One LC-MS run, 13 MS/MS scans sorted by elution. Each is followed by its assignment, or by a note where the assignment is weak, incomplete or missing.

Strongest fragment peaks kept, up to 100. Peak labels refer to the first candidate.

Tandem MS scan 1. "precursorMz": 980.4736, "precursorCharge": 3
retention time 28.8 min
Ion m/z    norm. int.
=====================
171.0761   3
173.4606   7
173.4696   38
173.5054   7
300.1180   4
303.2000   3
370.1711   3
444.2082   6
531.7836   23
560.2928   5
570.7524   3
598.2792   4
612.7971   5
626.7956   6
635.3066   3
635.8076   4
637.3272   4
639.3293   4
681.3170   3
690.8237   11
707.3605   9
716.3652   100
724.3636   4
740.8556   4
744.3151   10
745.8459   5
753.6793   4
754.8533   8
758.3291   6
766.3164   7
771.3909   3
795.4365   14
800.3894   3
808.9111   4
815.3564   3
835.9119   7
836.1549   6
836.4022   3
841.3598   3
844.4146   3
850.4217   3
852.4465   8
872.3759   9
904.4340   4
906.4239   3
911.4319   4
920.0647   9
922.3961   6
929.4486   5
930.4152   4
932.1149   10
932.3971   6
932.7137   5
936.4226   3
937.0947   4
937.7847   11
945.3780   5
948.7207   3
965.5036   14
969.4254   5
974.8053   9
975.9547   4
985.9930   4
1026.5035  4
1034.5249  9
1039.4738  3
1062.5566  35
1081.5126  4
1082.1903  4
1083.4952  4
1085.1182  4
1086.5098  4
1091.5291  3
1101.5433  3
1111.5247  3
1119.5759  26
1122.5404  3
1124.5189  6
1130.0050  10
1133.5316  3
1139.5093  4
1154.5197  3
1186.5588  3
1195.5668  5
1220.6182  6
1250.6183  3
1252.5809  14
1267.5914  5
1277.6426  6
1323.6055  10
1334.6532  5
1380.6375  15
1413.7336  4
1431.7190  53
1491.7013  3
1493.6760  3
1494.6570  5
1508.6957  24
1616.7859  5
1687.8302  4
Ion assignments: 303.2000 is y3; 795.4365 is y8; 852.4465 is y9; 965.5036 is y10; 1062.5566 is y11; 531.7836 is y11^2; 1119.5759 is y12; 560.2928 is y12^2; 1220.6182 is y13; 1277.6426 is y14; 639.3293 is y14^2; 1334.6532 is y15; 1431.7190 is y16; 716.3652 is y16^2; 1616.7859 is y18; 808.9111 is y18^2; 1687.8302 is y19; 844.4146 is y19^2; 985.9930 is y22^2; 937.7847 is y31^3; 969.4254 is b11; 1139.5093 is b13; 1252.5809 is b14; 626.7956 is b14^2; 1323.6055 is b15; 1380.6375 is b16; 690.8237 is b16^2; 1508.6957 is b17; 754.8533 is b17^2; 1413.7336 is y16-18; 707.3605 is y16-18^2; 771.3909 is y17-18^2; 800.3894 is y18-17^2; 835.9119 is y19-17^2; 745.8459 is b17-18^2; 930.4152 is b22-18^2; 974.8053 is p-17^3; 171.0761 is int(P(+15.99)G); 300.1180 is int(P(+15.99)GE); 370.1711 is int(PGGTG); 444.2082 is int(EKGE)
Best candidate: GAP(+15.99)GEKGEGGP(+15.99)P(+15.99)GIAGQPGGTGPP(+15.99)GPP(+15.99)GPQGVK, very weak

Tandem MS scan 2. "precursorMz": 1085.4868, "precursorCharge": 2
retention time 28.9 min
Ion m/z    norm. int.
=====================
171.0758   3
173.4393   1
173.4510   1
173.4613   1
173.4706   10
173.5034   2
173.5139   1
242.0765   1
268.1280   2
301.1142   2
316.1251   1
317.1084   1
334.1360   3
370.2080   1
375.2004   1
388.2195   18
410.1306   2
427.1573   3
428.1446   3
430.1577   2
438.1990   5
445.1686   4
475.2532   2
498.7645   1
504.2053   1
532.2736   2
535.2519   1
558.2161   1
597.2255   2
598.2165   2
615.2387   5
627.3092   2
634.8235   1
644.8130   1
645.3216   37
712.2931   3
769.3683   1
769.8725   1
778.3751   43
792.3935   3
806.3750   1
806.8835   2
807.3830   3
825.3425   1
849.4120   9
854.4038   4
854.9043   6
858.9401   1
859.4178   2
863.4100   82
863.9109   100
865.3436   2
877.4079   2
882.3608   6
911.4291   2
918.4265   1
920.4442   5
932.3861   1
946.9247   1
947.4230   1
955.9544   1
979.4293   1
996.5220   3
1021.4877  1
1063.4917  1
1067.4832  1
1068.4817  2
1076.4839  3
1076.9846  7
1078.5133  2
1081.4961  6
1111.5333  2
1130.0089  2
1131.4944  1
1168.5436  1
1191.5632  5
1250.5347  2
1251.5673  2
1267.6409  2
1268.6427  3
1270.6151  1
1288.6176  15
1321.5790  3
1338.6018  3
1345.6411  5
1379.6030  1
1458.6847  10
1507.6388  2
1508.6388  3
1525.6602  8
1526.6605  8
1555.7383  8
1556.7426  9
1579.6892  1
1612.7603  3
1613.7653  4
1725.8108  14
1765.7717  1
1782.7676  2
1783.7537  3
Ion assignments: 388.2195 is y4; 475.2532 is y5; 532.2736 is y6; 645.3216 is y7; 792.3935 is y8; 849.4120 is y9; 920.4442 is y10; 1021.4877 is y11; 1078.5133 is y12; 1191.5632 is y13; 1288.6176 is y14; 644.8130 is y14^2; 1345.6411 is y15; 1458.6847 is y16; 1555.7383 is y17; 778.3751 is y17^2; 1612.7603 is y18; 806.8835 is y18^2; 1725.8108 is y19; 863.4100 is y19^2; 955.9544 is y21^2; 317.1084 is b4; 445.1686 is b5; 558.2161 is b6; 615.2387 is b7; 712.2931 is b8; 825.3425 is b9; 882.3608 is b10; 1250.5347 is b14; 1321.5790 is b15; 1525.6602 is b17; 1782.7676 is b20; 370.2080 is y4-18; 627.3092 is y7-18; 1270.6151 is y14-18; 769.3683 is y17-18^2; 769.8725 is y17-17^2; 854.4038 is y19-18^2; 854.9043 is y19-17^2; 918.4265 is y20-18^2; 947.4230 is y21-17^2; 242.0765 is b3-18; 427.1573 is b5-18; 428.1446 is b5-17; 597.2255 is b7-18; 598.2165 is b7-17; 865.3436 is b10-17; 1507.6388 is b17-18; 1508.6388 is b17-17; 1076.4839 is p-18^2; 1076.9846 is p-17^2; 171.0758 is int(P(+15.99)G); 268.1280 is int(P(+15.99)GP); 301.1142 is int(DGQ); 438.1990 is int(P(+15.99)GPP(+15.99)G); 535.2519 is int(P(+15.99)GPP(+15.99)GP); 807.3830 is y18^2+i; 863.9109 is y19^2+i; 1526.6605 is b17+i; 1556.7426 is y17+i; 1613.7653 is y18+i
Best candidate: GSDGQP(+15.99)GPP(+15.99)GPP(+15.99)GTAGFP(+15.99)GSP(+15.99)GAK, moderate

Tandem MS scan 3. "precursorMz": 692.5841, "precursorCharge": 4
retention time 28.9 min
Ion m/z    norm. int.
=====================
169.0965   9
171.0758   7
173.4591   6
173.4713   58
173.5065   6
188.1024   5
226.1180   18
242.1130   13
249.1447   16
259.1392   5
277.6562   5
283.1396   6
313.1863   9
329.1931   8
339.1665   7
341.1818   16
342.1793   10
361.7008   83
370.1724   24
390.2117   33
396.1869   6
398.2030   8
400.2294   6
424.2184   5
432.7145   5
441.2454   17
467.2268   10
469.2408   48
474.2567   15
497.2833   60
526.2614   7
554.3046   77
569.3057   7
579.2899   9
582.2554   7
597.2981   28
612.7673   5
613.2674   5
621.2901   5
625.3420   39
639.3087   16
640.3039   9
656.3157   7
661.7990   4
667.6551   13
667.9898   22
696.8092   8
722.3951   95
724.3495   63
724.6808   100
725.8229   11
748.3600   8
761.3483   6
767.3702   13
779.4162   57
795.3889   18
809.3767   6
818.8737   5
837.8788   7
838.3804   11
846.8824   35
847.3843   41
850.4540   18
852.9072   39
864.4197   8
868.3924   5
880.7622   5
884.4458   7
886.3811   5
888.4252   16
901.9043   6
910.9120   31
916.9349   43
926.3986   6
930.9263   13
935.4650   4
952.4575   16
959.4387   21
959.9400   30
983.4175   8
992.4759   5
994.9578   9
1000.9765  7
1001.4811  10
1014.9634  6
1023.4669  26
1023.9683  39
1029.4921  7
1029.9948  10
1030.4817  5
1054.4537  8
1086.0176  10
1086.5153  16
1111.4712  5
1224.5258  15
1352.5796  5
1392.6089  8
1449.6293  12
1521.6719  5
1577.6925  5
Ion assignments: -
Best candidate: no peptide assigned

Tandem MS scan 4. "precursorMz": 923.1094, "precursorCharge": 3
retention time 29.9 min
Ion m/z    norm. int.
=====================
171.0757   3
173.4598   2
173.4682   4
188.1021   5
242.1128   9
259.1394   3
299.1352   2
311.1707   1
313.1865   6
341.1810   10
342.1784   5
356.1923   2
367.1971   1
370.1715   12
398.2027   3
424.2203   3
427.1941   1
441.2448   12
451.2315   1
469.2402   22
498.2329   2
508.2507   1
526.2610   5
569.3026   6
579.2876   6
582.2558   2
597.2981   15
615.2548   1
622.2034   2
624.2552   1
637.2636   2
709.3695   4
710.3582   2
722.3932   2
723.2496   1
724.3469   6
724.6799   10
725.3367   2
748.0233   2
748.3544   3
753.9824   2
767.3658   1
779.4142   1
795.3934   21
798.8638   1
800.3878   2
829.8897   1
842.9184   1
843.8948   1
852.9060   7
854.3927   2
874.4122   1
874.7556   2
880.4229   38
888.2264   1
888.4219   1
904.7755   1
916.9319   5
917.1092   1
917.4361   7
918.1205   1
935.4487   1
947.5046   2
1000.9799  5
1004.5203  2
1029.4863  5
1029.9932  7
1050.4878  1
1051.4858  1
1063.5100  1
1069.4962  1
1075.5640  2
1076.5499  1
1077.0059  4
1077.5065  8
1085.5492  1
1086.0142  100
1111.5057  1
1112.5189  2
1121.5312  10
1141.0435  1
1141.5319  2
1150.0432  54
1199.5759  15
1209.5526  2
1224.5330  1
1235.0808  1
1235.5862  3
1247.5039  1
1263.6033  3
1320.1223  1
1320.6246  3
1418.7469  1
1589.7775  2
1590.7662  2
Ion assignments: -
Best candidate: no confident match

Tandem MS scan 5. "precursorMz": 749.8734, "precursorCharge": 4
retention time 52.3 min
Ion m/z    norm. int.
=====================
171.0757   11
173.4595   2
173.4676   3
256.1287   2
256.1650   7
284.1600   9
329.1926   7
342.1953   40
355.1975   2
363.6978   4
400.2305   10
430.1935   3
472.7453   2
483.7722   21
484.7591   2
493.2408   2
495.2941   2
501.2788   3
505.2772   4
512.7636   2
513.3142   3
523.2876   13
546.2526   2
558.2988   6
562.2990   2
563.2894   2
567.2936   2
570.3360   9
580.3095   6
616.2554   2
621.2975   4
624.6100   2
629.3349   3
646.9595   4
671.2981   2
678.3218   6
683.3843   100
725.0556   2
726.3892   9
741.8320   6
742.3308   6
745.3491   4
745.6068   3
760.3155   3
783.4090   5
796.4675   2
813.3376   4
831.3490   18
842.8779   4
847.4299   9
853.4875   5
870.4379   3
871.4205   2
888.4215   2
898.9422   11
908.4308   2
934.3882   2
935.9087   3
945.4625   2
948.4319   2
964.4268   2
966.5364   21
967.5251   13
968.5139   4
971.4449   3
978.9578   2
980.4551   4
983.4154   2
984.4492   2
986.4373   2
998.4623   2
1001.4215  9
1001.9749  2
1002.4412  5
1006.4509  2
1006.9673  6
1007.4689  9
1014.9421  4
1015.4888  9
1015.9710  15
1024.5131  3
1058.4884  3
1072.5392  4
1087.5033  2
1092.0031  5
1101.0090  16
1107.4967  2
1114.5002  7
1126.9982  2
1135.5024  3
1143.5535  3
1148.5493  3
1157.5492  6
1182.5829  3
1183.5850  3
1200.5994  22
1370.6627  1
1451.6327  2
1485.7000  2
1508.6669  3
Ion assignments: -
Best candidate: no reliable match

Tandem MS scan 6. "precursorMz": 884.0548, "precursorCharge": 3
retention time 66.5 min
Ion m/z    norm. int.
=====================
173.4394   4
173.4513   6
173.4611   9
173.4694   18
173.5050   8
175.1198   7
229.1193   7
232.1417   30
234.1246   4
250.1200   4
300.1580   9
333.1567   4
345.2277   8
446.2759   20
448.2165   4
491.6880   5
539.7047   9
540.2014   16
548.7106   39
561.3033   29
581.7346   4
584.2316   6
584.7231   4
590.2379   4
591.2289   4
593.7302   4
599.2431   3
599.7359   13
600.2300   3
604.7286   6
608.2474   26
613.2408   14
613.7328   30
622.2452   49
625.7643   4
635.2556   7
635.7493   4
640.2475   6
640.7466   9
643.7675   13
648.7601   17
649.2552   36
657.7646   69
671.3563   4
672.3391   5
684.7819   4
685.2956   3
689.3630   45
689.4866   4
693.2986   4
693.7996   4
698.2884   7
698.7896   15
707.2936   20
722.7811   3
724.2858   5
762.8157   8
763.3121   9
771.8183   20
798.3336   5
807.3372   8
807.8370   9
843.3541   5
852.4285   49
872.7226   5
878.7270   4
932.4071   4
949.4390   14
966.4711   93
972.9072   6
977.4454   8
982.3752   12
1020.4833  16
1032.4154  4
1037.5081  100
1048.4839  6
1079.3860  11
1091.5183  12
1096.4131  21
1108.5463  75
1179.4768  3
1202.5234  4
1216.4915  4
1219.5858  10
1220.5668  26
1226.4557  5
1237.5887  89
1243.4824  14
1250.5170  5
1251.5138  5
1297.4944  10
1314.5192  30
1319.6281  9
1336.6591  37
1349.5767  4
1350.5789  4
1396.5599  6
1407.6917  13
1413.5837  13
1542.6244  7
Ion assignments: 175.1198 is y1; 232.1417 is y2; 345.2277 is y3; 446.2759 is y4; 561.3033 is y5; 689.3630 is y6; 852.4285 is y7; 966.4711 is y8; 1037.5081 is y9; 1108.5463 is y10; 1237.5887 is y11; 1336.6591 is y12; 1407.6917 is y13; 724.2858 is b5; 982.3752 is b7; 491.6880 is b7^2; 1096.4131 is b8; 548.7106 is b8^2; 1243.4824 is b9; 622.2452 is b9^2; 1314.5192 is b10; 657.7646 is b10^2; 1413.5837 is b11; 707.2936 is b11^2; 1542.6244 is b12; 771.8183 is b12^2; 807.3372 is b13^2; 671.3563 is y6-18; 672.3391 is y6-17; 949.4390 is y8-17; 1020.4833 is y9-17; 1091.5183 is y10-17; 1219.5858 is y11-18; 1220.5668 is y11-17; 1319.6281 is y12-17; 1032.4154 is b8-64; 1079.3860 is b8-17; 539.7047 is b8-18^2; 540.2014 is b8-17^2; 1179.4768 is b9-64; 1226.4557 is b9-17; 613.2408 is b9-18^2; 613.7328 is b9-17^2; 1250.5170 is b10-64; 1297.4944 is b10-17; 648.7601 is b10-18^2; 649.2552 is b10-17^2; 1396.5599 is b11-17; 698.2884 is b11-18^2; 698.7896 is b11-17^2; 762.8157 is b12-18^2; 763.3121 is b12-17^2; 798.3336 is b13-18^2; 972.9072 is b16-17^2; 229.1193 is int(VE); 300.1580 is int(AVE); 333.1567 is int(NFA); 807.8370 is b13^2+i; 1251.5138 is b10-64+i
Best candidate: QM(+15.99)REM(+31.99)EENFAVEAANYQDTIGR, strong
Chemical formula: C108H168N32O42S2; Error: -0.4 ppm; Share of listed intensity explained: 84%

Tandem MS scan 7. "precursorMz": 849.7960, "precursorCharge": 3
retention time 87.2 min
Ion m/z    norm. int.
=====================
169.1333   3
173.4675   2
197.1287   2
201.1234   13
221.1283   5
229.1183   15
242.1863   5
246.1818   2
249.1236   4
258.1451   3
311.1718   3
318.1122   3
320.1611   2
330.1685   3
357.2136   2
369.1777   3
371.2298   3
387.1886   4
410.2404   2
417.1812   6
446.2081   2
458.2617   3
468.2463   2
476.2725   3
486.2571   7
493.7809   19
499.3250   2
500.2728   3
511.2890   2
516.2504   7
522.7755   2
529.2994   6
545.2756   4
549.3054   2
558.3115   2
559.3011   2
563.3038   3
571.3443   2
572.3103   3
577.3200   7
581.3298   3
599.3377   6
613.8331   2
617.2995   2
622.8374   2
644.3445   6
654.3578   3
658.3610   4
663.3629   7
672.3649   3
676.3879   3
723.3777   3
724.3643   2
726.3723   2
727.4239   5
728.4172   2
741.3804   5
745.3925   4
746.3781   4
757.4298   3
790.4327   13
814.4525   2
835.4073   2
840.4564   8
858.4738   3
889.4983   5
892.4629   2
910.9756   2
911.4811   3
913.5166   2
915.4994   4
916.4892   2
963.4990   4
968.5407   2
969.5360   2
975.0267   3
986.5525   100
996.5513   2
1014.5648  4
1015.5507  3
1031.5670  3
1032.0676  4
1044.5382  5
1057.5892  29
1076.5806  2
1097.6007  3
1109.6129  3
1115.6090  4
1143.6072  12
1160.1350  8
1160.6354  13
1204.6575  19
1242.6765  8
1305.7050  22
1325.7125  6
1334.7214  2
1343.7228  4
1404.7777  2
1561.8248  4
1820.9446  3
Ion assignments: 246.1818 is y2; 476.2725 is y4; 577.3200 is y5; 676.3879 is y6; 790.4327 is y7; 889.4983 is y8; 986.5525 is y9; 493.7809 is y9^2; 1057.5892 is y10; 529.2994 is y10^2; 1204.6575 is y11; 1305.7050 is y12; 1404.7777 is y13; 1820.9446 is y17; 910.9756 is y17^2; 975.0267 is y18^2; 1031.5670 is y19^2; 1109.6129 is y21^2; 1160.1350 is y22^2; 229.1183 is b2; 330.1685 is b3; 387.1886 is b4; 486.2571 is b5; 599.3377 is b6; 1044.5382 is b10; 522.7755 is b10^2; 1143.6072 is b11; 572.3103 is b11^2; 1242.6765 is b12; 1343.7228 is b13; 672.3649 is b13^2; 1561.8248 is b15; 357.2136 is y3-18; 458.2617 is y4-18; 968.5407 is y9-18; 969.5360 is y9-17; 644.3445 is y12-18^2; 369.1777 is b4-18; 468.2463 is b5-18; 581.3298 is b6-18; 563.3038 is b11-18^2; 1325.7125 is b13-18; 663.3629 is b13-18^2; 201.1234 is a2; 571.3443 is a6; 1115.6090 is a11; 169.1333 is int(PV-28); 197.1287 is int(PV); 221.1283 is int(TF-28); 242.1863 is int(LK); 249.1236 is int(TF); 258.1451 is int(TGV); 311.1718 is int(PVN); 318.1122 is int(PGM(+31.99)); 320.1611 is int(TFA); 371.2298 is int(TGVL); 410.2404 is int(PVNV); 417.1812 is int(PGM(+31.99)V); 446.2081 is int(KPGM(+31.99)); 511.2890 is int(PVNVT); 516.2504 is int(PGM(+31.99)VV); 617.2995 is int(PGM(+31.99)VVT); 911.4811 is y17^2+i; 1032.0676 is y19^2+i; 1160.6354 is y22^2+i
Best candidate: VETGVLKPGM(+31.99)VVTFAPVNVTTEVK, strong
Chemical formula: C114H191N27O36S; Error: -0.2 ppm; Share of listed intensity explained: 82%

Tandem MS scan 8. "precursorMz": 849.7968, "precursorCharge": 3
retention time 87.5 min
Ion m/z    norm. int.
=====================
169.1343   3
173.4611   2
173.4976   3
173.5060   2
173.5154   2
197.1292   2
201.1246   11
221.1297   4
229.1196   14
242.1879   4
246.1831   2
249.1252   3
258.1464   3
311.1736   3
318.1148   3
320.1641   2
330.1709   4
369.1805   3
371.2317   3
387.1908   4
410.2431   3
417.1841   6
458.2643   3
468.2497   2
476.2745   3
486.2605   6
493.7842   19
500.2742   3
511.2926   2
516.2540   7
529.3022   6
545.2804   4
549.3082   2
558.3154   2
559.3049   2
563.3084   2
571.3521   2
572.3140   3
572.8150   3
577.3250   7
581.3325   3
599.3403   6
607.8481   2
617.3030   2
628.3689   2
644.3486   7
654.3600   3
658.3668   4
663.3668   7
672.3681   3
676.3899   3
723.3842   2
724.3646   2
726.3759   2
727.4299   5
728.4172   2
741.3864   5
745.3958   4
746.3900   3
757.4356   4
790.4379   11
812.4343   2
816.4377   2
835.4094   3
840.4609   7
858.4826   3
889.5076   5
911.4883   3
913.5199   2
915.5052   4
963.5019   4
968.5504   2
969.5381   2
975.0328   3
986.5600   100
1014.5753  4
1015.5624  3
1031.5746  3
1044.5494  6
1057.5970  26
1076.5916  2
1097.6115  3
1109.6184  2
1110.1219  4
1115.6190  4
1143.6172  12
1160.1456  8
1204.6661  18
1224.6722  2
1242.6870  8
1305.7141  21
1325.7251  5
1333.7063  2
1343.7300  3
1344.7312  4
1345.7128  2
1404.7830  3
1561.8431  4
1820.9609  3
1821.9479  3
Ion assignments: 246.1831 is y2; 476.2745 is y4; 577.3250 is y5; 676.3899 is y6; 790.4379 is y7; 889.5076 is y8; 986.5600 is y9; 493.7842 is y9^2; 1057.5970 is y10; 529.3022 is y10^2; 1204.6661 is y11; 1305.7141 is y12; 1404.7830 is y13; 1820.9609 is y17; 975.0328 is y18^2; 1031.5746 is y19^2; 1109.6184 is y21^2; 1160.1456 is y22^2; 1224.6722 is y23^2; 229.1196 is b2; 330.1709 is b3; 387.1908 is b4; 486.2605 is b5; 599.3403 is b6; 1044.5494 is b10; 1143.6172 is b11; 572.3140 is b11^2; 1242.6870 is b12; 1343.7300 is b13; 672.3681 is b13^2; 1561.8431 is b15; 458.2643 is y4-18; 968.5504 is y9-18; 969.5381 is y9-17; 369.1805 is b4-18; 468.2497 is b5-18; 581.3325 is b6-18; 563.3084 is b11-18^2; 1325.7251 is b13-18; 663.3668 is b13-18^2; 201.1246 is a2; 571.3521 is a6; 1115.6190 is a11; 169.1343 is int(PV-28); 197.1292 is int(PV); 221.1297 is int(TF-28); 242.1879 is int(LK); 249.1252 is int(TF); 258.1464 is int(TGV); 311.1736 is int(PVN); 318.1148 is int(P(+15.99)GM(+15.99)); 320.1641 is int(TFA); 371.2317 is int(TGVL); 410.2431 is int(PVNV); 417.1841 is int(P(+15.99)GM(+15.99)V); 511.2926 is int(PVNVT); 516.2540 is int(P(+15.99)GM(+15.99)VV); 617.3030 is int(P(+15.99)GM(+15.99)VVT); 572.8150 is b11^2+i; 1110.1219 is y21^2+i; 1344.7312 is b13+i
Best candidate: VETGVLKP(+15.99)GM(+15.99)VVTFAPVNVTTEVK, moderate

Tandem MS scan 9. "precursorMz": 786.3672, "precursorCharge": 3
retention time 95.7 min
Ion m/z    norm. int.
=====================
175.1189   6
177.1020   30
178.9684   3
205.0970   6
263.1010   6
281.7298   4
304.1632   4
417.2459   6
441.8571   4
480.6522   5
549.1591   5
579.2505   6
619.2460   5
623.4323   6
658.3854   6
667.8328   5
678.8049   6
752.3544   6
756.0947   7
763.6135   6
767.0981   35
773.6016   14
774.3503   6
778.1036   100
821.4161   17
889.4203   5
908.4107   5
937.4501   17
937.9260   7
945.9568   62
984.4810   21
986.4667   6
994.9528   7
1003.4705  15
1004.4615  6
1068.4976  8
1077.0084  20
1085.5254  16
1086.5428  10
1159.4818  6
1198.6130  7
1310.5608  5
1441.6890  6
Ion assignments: 175.1189 is y1; 304.1632 is y2; 417.2459 is y3; 658.3854 is y5; 821.4161 is y6; 984.4810 is y7; 1085.5254 is y8; 1198.6130 is y9; 1441.6890 is y11; 945.9568 is y15^2; 1003.4705 is y16^2; 1077.0084 is y17^2; 205.0970 is b2; 1159.4818 is b10; 1068.4976 is y8-17; 937.4501 is y15-17^2; 994.9528 is y16-17^2; 678.8049 is b12-17^2; 177.1020 is a2; 263.1010 is int(FD); 579.2505 is int(PNTHE)
Best candidate: GFFDPNTHENLTYM(+31.99)QLLER, strong
Chemical formula: C104H153N27O34S; Error: +0.2 ppm; Share of listed intensity explained: 52%

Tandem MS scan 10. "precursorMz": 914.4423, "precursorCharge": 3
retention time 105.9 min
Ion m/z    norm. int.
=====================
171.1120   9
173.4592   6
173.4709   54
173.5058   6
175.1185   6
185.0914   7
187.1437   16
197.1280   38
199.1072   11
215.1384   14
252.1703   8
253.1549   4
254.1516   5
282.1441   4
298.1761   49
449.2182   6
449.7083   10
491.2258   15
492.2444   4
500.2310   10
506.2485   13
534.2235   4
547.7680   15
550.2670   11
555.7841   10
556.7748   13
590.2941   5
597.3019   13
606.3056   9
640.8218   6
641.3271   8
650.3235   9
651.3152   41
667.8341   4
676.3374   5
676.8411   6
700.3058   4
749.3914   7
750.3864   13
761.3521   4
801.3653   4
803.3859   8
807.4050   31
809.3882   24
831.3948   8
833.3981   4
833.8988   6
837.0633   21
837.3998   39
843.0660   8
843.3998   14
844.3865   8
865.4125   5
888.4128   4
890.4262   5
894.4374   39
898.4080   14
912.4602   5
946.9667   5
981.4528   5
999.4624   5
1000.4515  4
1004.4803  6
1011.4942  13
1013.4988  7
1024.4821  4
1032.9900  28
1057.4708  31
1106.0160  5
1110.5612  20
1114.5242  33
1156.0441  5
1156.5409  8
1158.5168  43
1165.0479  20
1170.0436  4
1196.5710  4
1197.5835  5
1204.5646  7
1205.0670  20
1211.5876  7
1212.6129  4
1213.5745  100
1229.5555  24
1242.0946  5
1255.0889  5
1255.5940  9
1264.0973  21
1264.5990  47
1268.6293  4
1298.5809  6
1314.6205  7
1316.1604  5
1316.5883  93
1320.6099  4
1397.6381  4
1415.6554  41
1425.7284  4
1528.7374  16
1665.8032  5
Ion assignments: 175.1185 is y1; 449.2182 is y3; 550.2670 is y4; 651.3152 is y5; 750.3864 is y6; 807.4050 is y7; 894.4374 is y8; 1057.4708 is y9; 1158.5168 is y10; 1229.5555 is y11; 1316.5883 is y12; 1415.6554 is y13; 1528.7374 is y14; 1665.8032 is y15; 833.3981 is y15^2; 890.4262 is y16^2; 946.9667 is y17^2; 1004.4803 is y18^2; 1032.9900 is y19^2; 1114.5242 is y20^2; 1165.0479 is y21^2; 809.3882 is y22^3; 1264.0973 is y23^2; 843.0660 is y23^3; 1314.6205 is y24^2; 215.1384 is b2; 1298.5809 is y12-18; 1397.6381 is y13-18; 1024.4821 is y19-17^2; 1106.0160 is y20-17^2; 1156.0441 is y21-18^2; 1156.5409 is y21-17^2; 1204.5646 is y22-18^2; 1205.0670 is y22-17^2; 1255.0889 is y23-18^2; 1255.5940 is y23-17^2; 197.1280 is b2-18; 298.1761 is b3-18; 831.3948 is b8-18; 1196.5710 is b11-17; 187.1437 is a2; 171.1120 is int(TP-28); 199.1072 is int(TP); 534.2235 is int(PTYGD); 833.8988 is y15^2+i; 843.3998 is y23^3+i; 1197.5835 is b11-17+i; 1264.5990 is y23^2+i
Best candidate: LTTPTYGDLNHLVSATM(+31.99)SGVTTC(+58.01)LR, strong
Chemical formula: C115H189N31O42S2; Error: +0.1 ppm; Share of listed intensity explained: 61%

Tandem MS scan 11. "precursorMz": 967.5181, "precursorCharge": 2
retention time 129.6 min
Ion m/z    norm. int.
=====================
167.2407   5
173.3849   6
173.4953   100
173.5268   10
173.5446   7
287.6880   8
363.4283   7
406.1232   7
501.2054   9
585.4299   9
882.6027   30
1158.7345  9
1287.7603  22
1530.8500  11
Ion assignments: 585.4299 is y5; 882.6027 is y8; 1158.7345 is y10; 1287.7603 is y11; 1530.8500 is y13; 501.2054 is b5-17
Best candidate: FGAQNEEM(+31.99)LPSILVLLK, weak

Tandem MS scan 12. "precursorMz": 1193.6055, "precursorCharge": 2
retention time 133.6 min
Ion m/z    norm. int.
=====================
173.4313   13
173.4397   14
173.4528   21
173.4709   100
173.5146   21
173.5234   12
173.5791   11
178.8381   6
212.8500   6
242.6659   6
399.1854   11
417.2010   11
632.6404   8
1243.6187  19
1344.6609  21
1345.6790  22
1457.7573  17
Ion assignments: 1243.6187 is y11; 1344.6609 is y12; 1457.7573 is y13; 417.2010 is b4; 399.1854 is b4-18
Best candidate: SVTELNGDIITSTM(+31.99)TLGDIVFK, very weak

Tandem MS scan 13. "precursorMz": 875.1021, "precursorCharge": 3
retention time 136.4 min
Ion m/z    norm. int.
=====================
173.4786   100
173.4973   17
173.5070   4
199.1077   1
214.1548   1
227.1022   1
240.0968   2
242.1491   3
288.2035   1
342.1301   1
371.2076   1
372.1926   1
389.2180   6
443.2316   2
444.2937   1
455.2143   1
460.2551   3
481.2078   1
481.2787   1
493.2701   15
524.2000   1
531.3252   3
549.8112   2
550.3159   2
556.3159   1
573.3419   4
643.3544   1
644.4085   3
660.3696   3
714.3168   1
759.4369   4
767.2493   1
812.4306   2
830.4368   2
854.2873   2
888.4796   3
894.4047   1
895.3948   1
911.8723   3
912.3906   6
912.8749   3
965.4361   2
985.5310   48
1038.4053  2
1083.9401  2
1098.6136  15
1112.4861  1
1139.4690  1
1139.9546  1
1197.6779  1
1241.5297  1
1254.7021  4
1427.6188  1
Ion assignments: 288.2035 is y2; 444.2937 is y4; 531.3252 is y5; 644.4085 is y6; 759.4369 is y7; 888.4796 is y8; 985.5310 is y9; 493.2701 is y9^2; 1098.6136 is y10; 549.8112 is y10^2; 1197.6779 is y11; 1254.7021 is y12; 242.1491 is b2; 389.2180 is b3; 460.2551 is b4; 573.3419 is b5; 660.3696 is b6; 1112.4861 is b10; 1241.5297 is b11; 371.2076 is b3-18; 372.1926 is b3-17; 443.2316 is b4-17; 556.3159 is b5-17; 894.4047 is b8-18; 895.3948 is b8-17; 965.4361 is b9-18; 214.1548 is a2; 199.1077 is int(PE-28); 227.1022 is int(PE); 342.1301 is int(PED); 455.2143 is int(LPED); 550.3159 is y10^2+i
Best candidate: QLFALSC(+47.98)TAEEQGVLPEDLSGVIR, strong
Chemical formula: C112H183N29O41S; Error: -0.1 ppm; Share of listed intensity explained: 47%

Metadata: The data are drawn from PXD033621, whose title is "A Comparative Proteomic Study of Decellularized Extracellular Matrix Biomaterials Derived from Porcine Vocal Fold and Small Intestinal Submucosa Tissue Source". Derived from Sus scrofa. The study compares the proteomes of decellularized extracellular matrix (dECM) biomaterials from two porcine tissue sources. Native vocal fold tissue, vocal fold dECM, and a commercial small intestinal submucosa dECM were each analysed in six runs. Vocal fold dECM made by NaCl lysis, nuclease and isopropanol washes, then cryomilling. Lysates run as a single stacking gel band, reduced with DTT, alkylated with iodoacetic acid, trypsin digested. Nano-LC C18 3 h gradient, Orbitrap Fusion, HCD top speed. Experimental condition: material: small intestinal submucosa; treatment: decellularized (commercial). The proteins had been digested by trypsin. Acquisition was done on Orbitrap Fusion.